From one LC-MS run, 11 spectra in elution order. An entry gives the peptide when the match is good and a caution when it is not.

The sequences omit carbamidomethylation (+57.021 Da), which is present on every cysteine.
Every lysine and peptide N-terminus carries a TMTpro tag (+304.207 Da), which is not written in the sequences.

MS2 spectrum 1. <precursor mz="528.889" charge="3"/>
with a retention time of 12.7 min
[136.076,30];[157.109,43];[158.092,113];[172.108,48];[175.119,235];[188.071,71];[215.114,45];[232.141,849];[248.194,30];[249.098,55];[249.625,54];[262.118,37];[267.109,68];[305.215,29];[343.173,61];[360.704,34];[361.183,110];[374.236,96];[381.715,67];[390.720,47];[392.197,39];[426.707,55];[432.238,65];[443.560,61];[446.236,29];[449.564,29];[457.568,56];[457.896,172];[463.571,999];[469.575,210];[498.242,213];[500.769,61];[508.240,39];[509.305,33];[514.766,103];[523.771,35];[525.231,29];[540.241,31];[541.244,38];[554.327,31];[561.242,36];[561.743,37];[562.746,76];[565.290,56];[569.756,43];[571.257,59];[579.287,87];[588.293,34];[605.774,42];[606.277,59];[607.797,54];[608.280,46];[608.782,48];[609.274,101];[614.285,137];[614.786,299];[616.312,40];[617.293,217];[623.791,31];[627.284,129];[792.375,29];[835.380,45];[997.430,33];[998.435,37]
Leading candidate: S[Phospho]YS[Phospho]REHEGR - strong, 90%
Mods: phosphorylation on S1 and phosphorylation on S3
Explained intensity: 34%
Measured neutral mass: 1583.645 Da
Annotated peaks: 232.141 -> y2 | 175.119 -> y1 | 498.242 -> y4 | 627.284 -> y5 | 158.092 -> y1-NH3 | 361.183 -> y3 | 609.274 -> y5-H2O | 343.173 -> y3-H2O | 426.707 -> y7-H3PO4 2+ | 249.625 -> y4 2+ | 215.114 -> y2-NH3 | 157.109 -> y1-H2O | 508.240 -> y8-H3PO4 2+ | 392.197 -> y6 2+ | 136.076 -> Y immonium | 305.215 -> tag ion

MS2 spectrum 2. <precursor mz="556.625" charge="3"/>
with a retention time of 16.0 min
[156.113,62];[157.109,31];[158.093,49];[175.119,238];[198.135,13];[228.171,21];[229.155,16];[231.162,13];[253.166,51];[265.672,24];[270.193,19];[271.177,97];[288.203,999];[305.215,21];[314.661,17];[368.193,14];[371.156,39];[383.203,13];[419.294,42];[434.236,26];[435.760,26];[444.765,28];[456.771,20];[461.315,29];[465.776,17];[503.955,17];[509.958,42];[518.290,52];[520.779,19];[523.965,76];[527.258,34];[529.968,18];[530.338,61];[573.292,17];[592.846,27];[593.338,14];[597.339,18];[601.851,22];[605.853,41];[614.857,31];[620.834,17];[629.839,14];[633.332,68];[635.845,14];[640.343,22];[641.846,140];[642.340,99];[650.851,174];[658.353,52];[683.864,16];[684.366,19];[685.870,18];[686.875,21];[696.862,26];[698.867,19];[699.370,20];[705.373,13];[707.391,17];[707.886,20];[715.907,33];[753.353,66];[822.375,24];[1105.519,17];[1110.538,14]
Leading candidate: RS[Phospho]PERPTGDLR - very strong, 99%
Mods: phosphorylation on S2
Explained intensity: 59%
Measured neutral mass: 1666.853 Da
Annotated peaks: 288.203 -> y2 | 175.119 -> y1 | 641.846 -> b9-H3PO4 2+ | 271.177 -> y2-NH3 | 523.965 -> prec-H3PO4 3+ | 530.338 -> b2-H3PO4 | 658.353 -> y6 | 158.093 -> y1-NH3 | 371.156 -> int PTGD | 157.109 -> y1-H2O | 461.315 -> b1 | 265.672 -> b2-H3PO4 2+ | 640.343 -> y6-H2O | 305.215 -> tag ion | 456.771 -> b5-H3PO4 2+ | 270.193 -> y2-H2O | 520.779 -> y9 2+ | 314.661 -> b2 2+ | 383.203 -> int PER | 231.162 -> b1 2+

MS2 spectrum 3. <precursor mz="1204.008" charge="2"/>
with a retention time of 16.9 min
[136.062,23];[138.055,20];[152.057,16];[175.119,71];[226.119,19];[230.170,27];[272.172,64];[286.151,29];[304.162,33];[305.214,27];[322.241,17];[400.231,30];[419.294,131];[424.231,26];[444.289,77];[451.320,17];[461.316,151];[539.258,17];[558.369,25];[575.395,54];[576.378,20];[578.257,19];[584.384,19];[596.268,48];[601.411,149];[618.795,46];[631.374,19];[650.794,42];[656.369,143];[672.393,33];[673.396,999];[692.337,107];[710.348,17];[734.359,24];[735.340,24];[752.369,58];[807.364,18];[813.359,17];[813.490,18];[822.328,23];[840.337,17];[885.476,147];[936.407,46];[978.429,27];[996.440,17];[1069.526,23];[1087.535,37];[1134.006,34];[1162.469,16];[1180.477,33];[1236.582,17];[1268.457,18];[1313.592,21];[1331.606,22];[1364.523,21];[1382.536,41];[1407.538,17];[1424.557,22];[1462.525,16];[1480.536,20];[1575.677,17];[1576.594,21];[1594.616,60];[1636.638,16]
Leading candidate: RPDPDS[Phospho]DEDEDYERER - very strong, 99%
Mods: phosphorylation on S6
Explained intensity: 54%
Measured neutral mass: 2406.001 Da
Annotated peaks: 673.396 -> b3 | 461.316 -> b1 | 885.476 -> b5 | 656.369 -> b3-NH3 | 175.119 -> y1 | 752.369 -> y5 | 304.162 -> y2 | 286.151 -> y2-H2O | 305.214 -> tag ion | 978.429 -> y7-H2O | 558.369 -> b2 | 734.359 -> y5-H2O | 735.340 -> y5-NH3 | 1069.526 -> b7-H3PO4 | 1424.557 -> y11-H3PO4 | 1313.592 -> b9-H3PO4 | 578.257 -> int YERE | 996.440 -> y7 | 1636.638 -> y13-H3PO4

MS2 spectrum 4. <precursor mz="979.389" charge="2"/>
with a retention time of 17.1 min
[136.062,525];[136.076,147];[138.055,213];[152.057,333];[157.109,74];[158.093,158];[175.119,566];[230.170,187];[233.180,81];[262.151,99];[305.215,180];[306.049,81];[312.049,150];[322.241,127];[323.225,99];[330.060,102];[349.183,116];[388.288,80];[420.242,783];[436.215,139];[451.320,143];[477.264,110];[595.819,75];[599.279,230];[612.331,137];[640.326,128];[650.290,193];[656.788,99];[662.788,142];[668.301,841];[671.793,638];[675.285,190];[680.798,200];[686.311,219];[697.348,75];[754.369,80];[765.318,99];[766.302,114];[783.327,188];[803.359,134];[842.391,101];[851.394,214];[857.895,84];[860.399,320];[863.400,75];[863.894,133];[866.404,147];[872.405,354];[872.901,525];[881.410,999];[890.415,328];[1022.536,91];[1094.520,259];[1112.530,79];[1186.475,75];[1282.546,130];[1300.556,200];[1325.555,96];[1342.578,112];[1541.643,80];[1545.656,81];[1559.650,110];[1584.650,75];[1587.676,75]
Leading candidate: DGYGGS[Phospho]RDS[Phospho]YSSSR - very strong, 99%
Mods: phosphorylation on S6 and phosphorylation on S9
Explained intensity: 33%
Measured neutral mass: 1956.763 Da
Annotated peaks: 668.301 -> y6-H3PO4 | 420.242 -> b1 | 175.119 -> y1 | 1094.520 -> b8-H3PO4 | 599.279 -> y5 | 783.327 -> y7-H3PO4 | 305.215 -> tag ion | 158.093 -> y1-NH3 | 136.076 -> Y immonium | 436.215 -> y4 | 612.331 -> a3 | 640.326 -> b3 | 349.183 -> y3 | 477.264 -> b2 | 262.151 -> y2 | 754.369 -> b5 | 697.348 -> b4 | 157.109 -> y1-H2O

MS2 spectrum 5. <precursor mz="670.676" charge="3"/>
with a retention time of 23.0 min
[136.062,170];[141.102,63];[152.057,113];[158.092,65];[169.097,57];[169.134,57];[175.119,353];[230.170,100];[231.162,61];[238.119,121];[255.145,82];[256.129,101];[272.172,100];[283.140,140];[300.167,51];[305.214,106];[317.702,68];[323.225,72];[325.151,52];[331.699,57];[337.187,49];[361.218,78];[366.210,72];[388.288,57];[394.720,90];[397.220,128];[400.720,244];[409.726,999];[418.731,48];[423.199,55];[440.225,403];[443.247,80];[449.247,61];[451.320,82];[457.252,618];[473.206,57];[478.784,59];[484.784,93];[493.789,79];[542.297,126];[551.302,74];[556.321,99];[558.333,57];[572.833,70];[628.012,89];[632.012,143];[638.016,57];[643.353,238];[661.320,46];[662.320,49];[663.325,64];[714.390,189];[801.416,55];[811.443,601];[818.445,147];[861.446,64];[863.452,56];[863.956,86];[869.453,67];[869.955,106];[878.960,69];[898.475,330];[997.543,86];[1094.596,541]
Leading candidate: RNSS[Phospho]SPVSPASVPGQR - weak, 50% or RNSSS[Phospho]PVSPASVPGQR - weak, 45%
The peaks do not settle the modification site.
Measured neutral mass: 2009.006 Da
Annotated peaks, taking the likeliest candidate: 409.726 -> b5-H3PO4 2+ | 457.252 -> y4 | 811.443 -> y8 | 1094.596 -> y11 | 440.225 -> y4-NH3 | 175.119 -> y1 | 898.475 -> y9 | 643.353 -> y6 | 714.390 -> y7 | 818.445 -> b5-H3PO4 | 283.140 -> int PGQ | 397.220 -> y8-H2O 2+ | 238.119 -> int SPA-H2O | 305.214 -> tag ion | 256.129 -> int SPA | 556.321 -> y5 | 997.543 -> y10 | 551.302 -> b8-H3PO4 2+ | 366.210 -> b4-H3PO4 2+ | 158.092 -> y1-NH3 | 141.102 -> int PA-CO | 231.162 -> b1 2+ | 558.333 -> b2-NH3 | 331.699 -> b3 2+ | 638.016 -> prec-H3PO4 3+ | 169.097 -> int PA

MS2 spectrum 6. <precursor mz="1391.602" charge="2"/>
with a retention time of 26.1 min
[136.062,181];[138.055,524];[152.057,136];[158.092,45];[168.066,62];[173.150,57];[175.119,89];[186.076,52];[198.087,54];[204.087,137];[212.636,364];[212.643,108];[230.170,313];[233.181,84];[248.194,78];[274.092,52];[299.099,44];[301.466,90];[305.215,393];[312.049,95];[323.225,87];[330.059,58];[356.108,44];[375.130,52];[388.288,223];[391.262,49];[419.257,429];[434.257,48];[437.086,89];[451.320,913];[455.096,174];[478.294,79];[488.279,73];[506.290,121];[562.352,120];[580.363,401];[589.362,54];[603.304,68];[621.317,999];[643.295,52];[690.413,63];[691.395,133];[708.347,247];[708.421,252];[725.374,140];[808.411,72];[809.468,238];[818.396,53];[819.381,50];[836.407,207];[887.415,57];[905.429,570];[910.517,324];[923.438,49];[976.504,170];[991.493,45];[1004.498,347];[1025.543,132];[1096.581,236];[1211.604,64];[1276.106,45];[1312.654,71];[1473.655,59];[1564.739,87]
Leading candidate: NSDSQSVS[Phospho]S[Phospho]NTDADTTQEK - moderate, 70% or NSDSQS[Phospho]VS[Phospho]SNTDADTTQEK - very weak, 15% or NSDSQS[Phospho]VSS[Phospho]NTDADTTQEK - very weak, 10%
The peaks do not settle the modification site.
Measured neutral mass: 2781.189 Da
Annotated peaks, taking the likeliest candidate: 621.317 -> b3 | 451.320 -> y1 | 905.429 -> b6-H2O | 419.257 -> b1 | 580.363 -> y2 | 305.215 -> tag ion | 1004.498 -> b7-H2O | 910.517 -> y5 | 708.421 -> y3 | 708.347 -> b4 | 809.468 -> y4 | 1096.581 -> y7 | 836.407 -> b5 | 691.395 -> y3-NH3 | 1025.543 -> y6 | 506.290 -> b2 | 562.352 -> y2-H2O | 478.294 -> a2 | 488.279 -> b2-H2O | 808.411 -> a5 | 1312.654 -> y9 | 603.304 -> b3-H2O | 1211.604 -> y8 | 690.413 -> y3-H2O | 818.396 -> b5-H2O | 819.381 -> b5-NH3 | 391.262 -> a1 | 923.438 -> b6

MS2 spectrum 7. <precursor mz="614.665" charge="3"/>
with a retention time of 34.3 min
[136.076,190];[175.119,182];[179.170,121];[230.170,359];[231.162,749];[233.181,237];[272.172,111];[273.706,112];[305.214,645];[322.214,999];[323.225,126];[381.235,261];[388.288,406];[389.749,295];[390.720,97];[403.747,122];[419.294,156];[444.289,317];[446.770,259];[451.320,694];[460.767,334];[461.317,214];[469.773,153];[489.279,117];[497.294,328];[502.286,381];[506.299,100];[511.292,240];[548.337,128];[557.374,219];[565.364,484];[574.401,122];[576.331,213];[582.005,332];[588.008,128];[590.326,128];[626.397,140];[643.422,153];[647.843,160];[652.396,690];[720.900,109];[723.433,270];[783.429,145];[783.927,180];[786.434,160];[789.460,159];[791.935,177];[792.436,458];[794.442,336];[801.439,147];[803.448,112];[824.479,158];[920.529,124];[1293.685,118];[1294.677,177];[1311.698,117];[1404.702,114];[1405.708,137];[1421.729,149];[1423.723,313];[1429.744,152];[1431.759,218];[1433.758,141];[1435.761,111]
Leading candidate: RLS[Phospho]YNTASNK - very strong, 99%
Mods: phosphorylation on S3
Explained intensity: 46%
Measured neutral mass: 1840.973 Da
Annotated peaks: 322.214 -> b3-H3PO4 2+ | 231.162 -> b1 2+ | 451.320 -> y1 | 652.396 -> y3 | 305.214 -> tag ion | 565.364 -> y2 | 460.767 -> b5-H3PO4 2+ | 582.005 -> prec-H3PO4 3+ | 723.433 -> y4 | 511.292 -> b6-H3PO4 2+ | 557.374 -> b2-NH3 | 461.317 -> b1 | 136.076 -> Y immonium | 824.479 -> y5 | 643.422 -> b3-H3PO4 | 548.337 -> y2-NH3 | 590.326 -> b8-H3PO4 2+ | 920.529 -> b5-H3PO4 | 403.747 -> b4-H3PO4 2+ | 574.401 -> b2 | 1293.685 -> b9-H3PO4

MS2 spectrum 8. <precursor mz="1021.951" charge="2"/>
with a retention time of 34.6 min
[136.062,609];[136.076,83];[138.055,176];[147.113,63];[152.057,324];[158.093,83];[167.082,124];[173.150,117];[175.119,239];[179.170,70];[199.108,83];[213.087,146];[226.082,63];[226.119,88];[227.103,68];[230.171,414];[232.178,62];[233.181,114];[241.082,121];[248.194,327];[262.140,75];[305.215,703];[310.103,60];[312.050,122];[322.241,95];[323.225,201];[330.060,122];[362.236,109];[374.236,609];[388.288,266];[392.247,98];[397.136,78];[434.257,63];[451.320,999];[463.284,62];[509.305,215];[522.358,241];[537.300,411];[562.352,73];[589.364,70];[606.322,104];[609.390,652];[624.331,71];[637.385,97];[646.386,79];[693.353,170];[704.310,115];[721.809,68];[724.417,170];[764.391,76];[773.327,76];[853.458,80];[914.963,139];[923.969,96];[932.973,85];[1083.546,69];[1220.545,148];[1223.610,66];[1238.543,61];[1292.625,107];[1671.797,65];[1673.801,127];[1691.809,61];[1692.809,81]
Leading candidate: S[Phospho]YSS[Phospho]ATEEDSAK - moderate, 75% or SYS[Phospho]S[Phospho]ATEEDSAK - very weak, 20%
The peaks do not settle the modification site.
Measured neutral mass: 2041.887 Da
Annotated peaks, taking the likeliest candidate: 451.320 -> y1 | 305.215 -> tag ion | 609.390 -> y3 | 537.300 -> b2-H3PO4 | 522.358 -> y2 | 724.417 -> y4 | 136.076 -> Y immonium | 853.458 -> y5 | 624.331 -> b3-H3PO4 | 1083.546 -> y7 | 1223.610 -> y9-H3PO4

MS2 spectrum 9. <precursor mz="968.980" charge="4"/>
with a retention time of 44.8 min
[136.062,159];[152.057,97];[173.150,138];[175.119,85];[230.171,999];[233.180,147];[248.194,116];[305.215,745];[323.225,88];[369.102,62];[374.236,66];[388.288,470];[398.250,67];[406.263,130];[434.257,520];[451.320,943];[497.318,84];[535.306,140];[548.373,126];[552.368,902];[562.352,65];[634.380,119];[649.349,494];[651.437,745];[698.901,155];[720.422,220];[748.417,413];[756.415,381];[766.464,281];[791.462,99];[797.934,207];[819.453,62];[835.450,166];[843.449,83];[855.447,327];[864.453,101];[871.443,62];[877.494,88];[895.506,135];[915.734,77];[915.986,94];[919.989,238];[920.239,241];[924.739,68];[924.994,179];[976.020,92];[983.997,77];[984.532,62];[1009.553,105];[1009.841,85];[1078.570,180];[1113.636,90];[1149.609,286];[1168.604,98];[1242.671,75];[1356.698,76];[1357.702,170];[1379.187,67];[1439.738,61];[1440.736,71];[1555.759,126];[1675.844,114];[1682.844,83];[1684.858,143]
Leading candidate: ETNVSKEDT[Phospho]DQEEKAS[Phospho]NEDVTK - very strong, 99%
Mods: phosphorylation on T9 and phosphorylation on S16
Explained intensity: 61%
Measured neutral mass: 3871.891 Da
Annotated peaks: 451.320 -> y1 | 552.368 -> y2 | 305.215 -> tag ion | 651.437 -> y3 | 434.257 -> b1 | 649.349 -> b3 | 748.417 -> b4 | 756.415 -> b8 2+ | 855.447 -> b10-H3PO4 2+ | 1149.609 -> y8-H3PO4 | 766.464 -> y4 | 720.422 -> a4 | 797.934 -> b9-H3PO4 2+ | 1078.570 -> y7-H3PO4 | 835.450 -> b5 | 698.901 -> b7 2+ | 535.306 -> b2 | 895.506 -> y5 | 406.263 -> a1 | 634.380 -> b6 2+ | 1009.553 -> y6 | 791.462 -> y9-H3PO4 2+ | 877.494 -> y5-H2O | 983.997 -> b12-H3PO4 2+ | 562.352 -> int KE | 984.532 -> y12-H3PO4 2+ | 819.453 -> int QEEK

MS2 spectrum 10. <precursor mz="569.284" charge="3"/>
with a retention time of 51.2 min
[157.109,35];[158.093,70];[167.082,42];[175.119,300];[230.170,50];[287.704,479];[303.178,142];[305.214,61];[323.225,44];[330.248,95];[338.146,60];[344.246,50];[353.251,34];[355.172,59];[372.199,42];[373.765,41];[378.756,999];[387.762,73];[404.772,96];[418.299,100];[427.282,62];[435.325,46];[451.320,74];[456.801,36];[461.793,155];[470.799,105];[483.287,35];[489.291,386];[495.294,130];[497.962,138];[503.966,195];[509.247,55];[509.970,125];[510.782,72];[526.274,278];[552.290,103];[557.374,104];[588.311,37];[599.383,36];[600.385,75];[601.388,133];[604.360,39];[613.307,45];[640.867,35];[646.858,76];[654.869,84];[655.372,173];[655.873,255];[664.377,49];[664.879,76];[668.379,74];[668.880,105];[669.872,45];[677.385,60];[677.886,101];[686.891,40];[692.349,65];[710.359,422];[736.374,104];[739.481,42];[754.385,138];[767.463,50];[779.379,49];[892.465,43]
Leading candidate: LRLS[Phospho]PS[Phospho]PTSQR - weak, 60% or LRLS[Phospho]PSPTS[Phospho]QR - very weak, 30% or LRLS[Phospho]PSPT[Phospho]SQR - very weak, 5%
The peaks do not settle the modification site.
Measured neutral mass: 1704.830 Da
Annotated peaks, taking the likeliest candidate: 378.756 -> b4-H3PO4 2+ | 287.704 -> b2 2+ | 175.119 -> y1 | 303.178 -> y2 | 754.385 -> y7-H3PO4 | 557.374 -> b2-NH3 | 418.299 -> b1 | 510.782 -> b6-H3PO4 2+ | 158.093 -> y1-NH3 | 427.282 -> b5-H3PO4 2+ | 305.214 -> tag ion | 344.246 -> b3 2+ | 372.199 -> y3-H2O | 588.311 -> y5 | 157.109 -> y1-H2O

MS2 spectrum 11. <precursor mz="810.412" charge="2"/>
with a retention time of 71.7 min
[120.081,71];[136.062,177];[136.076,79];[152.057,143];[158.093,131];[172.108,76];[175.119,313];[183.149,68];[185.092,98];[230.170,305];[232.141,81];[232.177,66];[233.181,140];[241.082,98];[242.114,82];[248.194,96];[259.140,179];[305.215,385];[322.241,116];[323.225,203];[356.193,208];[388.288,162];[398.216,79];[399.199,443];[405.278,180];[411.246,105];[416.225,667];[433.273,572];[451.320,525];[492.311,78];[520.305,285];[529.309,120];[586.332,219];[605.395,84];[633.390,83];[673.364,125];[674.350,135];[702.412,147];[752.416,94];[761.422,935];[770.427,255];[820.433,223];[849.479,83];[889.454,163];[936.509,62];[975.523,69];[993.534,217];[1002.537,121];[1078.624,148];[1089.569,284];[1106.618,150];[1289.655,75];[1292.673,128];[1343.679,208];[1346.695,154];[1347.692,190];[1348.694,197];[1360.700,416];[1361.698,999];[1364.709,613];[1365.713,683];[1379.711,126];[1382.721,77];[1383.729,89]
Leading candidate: QSIS[Phospho]FSGLPSGR - very strong, 99%
Mods: phosphorylation on S4
Explained intensity: 47%
Measured neutral mass: 1618.809 Da
Annotated peaks: 761.422 -> prec-H3PO4 2+ | 416.225 -> y4 | 433.273 -> b1 | 399.199 -> y4-NH3 | 305.215 -> tag ion | 175.119 -> y1 | 520.305 -> b2 | 1089.569 -> y11-H3PO4 | 820.433 -> y8 | 586.332 -> y6 | 993.534 -> b7-H3PO4 | 405.278 -> a1 | 889.454 -> y9-H3PO4 | 1106.618 -> b8-H3PO4 | 702.412 -> b4-H3PO4 | 158.093 -> y1-NH3 | 673.364 -> y7 | 1002.537 -> y10-H3PO4 | 529.309 -> y5 | 185.092 -> int PS | 605.395 -> a3 | 849.479 -> b5-H3PO4 | 633.390 -> b3 | 242.114 -> int PSG | 232.141 -> y2 | 398.216 -> y4-H2O | 492.311 -> a2 | 120.081 -> F immonium | 936.509 -> b6-H3PO4

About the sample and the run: This sample is of Mus musculus origin. Sample conditions: run type: fraction series; material: leukemia cells from xenograft; health: CRLF2-rearranged Ph-like B-cell acute lymphoblastic leukemia; treatment: ruxolitinib in vivo; extract: TiO2 phosphopeptide enrichment; mixed channels: ruxolitinib 0, 3, 7, 28, 56 days in two xenograft models; fraction: 5. Peptides were produced with trypsin as the protease. Run on Q Exactive HF, fragmented with HCD.